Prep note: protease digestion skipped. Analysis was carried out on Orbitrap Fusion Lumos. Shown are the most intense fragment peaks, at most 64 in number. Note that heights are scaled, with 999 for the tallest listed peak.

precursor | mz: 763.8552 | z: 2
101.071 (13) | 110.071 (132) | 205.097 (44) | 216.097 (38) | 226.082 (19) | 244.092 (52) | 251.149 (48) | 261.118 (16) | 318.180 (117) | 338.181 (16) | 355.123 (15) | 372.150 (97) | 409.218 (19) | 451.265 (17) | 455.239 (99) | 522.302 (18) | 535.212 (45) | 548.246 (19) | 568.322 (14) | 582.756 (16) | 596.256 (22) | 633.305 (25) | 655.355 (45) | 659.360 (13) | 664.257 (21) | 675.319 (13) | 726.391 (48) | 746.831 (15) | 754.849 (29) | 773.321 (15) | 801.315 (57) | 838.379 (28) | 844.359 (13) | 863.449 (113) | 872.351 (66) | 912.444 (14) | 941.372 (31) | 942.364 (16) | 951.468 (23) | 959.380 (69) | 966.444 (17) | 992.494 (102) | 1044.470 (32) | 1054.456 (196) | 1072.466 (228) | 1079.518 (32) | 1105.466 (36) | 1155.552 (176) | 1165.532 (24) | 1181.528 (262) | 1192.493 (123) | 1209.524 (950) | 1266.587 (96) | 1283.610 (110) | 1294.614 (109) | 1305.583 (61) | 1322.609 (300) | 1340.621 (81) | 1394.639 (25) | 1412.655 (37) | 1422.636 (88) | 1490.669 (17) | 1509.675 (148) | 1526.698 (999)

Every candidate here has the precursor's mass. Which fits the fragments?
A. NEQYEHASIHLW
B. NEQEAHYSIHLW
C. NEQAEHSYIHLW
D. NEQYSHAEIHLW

Answer: A (NEQYEHASIHLW).

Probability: 99%
Marked peaks:
1526.698  precursor
1209.524  b10
1322.609  b11
1181.528  a10
1072.466  b9
1054.456  b9-H2O
1155.552  y9
110.071  immonium H
1192.493  b10-NH3
318.180  y2
863.449  y7
1283.610  y10
1294.614  a11
992.494  y8
455.239  y3
372.150  b3
1266.587  y10-NH3
959.380  b8
872.351  b7
1305.583  b11-NH3
801.315  b6
244.092  b2
726.391  y6
251.149  IH internal
655.355  y5
535.212  b4
205.097  y1
216.097  a2
1412.655  y11
1044.470  a9
941.372  b8-H2O
754.849  precursor-H2O++
633.305  y10-H2O++
1394.639  y11-H2O
596.256  b10-H2O++
664.257  b5
409.218  HASI internal
226.082  b2-H2O
451.265  SIHL internal
338.181  SIH internal
942.364  b8-NH3
773.321  a6
355.123  b3-NH3
568.322  y4
844.359  a7
101.071  immonium Q